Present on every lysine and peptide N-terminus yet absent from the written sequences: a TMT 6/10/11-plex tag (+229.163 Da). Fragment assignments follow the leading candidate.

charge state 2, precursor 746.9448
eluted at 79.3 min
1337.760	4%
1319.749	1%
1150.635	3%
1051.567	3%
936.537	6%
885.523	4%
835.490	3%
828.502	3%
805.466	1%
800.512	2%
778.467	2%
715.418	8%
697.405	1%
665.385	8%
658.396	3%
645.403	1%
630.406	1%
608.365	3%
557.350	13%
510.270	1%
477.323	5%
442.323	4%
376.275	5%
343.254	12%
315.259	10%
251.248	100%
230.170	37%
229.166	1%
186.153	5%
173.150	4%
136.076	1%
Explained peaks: 230.170 is intact tag, 315.259 is a1+, 343.254 is b1+, 376.275 is y1+, 442.323 is b2+, 477.323 is y2+, 557.350 is b3+, 608.365 is y3+, 630.406 is a4+, 658.396 is b4+, 665.385 is y4+, 697.405 is b5-H2O+, 715.418 is b5+, 778.467 is y5+, 800.512 is a6+, 828.502 is b6+, 835.490 is y6+, 885.523 is b7+, 936.537 is y7+, 1051.567 is y8+, 1150.635 is y9+
Peptide matches:
1) IVDTGIGMTK (prob. 0.50)
2) LVDTGIGMTK (prob. 0.50)
Precursor neutral mass: 1491.875 Da

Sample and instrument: Species of origin: Homo sapiens. Conditions of this sample: material: colon tissue (tumor and matched normal adjacent tissue); clinical group: colorectal cancer patient; extract: MHC class I immunoprecipitation (W6/32); tmt channels: normal adjacent tissue (126) and tumor (127N). Protease: trypsin. Note that the instrument was Orbitrap Exploris 480.